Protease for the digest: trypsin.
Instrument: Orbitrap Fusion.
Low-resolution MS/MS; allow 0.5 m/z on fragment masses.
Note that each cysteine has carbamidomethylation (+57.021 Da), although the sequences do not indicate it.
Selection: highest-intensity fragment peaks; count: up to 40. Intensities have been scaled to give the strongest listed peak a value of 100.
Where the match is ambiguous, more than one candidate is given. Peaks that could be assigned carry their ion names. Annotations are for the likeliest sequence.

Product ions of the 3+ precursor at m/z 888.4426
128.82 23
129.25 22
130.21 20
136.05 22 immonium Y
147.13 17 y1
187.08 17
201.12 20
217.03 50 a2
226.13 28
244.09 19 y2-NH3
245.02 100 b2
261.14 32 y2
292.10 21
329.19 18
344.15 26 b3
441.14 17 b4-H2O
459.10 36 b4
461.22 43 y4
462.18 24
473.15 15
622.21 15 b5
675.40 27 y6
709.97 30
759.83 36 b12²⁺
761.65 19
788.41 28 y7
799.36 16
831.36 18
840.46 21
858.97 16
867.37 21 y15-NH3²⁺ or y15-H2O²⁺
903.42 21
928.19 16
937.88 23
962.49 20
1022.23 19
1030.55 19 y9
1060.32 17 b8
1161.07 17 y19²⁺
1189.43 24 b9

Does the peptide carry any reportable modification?
None.

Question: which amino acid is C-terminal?
Lysine, symbol K.

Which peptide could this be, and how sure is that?
DEVDYYKFELSEDKNLTISLNK
Match confidence: confident

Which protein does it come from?
Peptidase-like (Tery_1974, Q113U9), residues 1269 to 1290; number of other genes with the same peptide: 1.

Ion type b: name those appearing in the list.
b2, b3, b4, b5, b8, b9 and b12.

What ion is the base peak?
The peak at m/z 245.02 is b2: the first 2 residues (DE), charge 1+.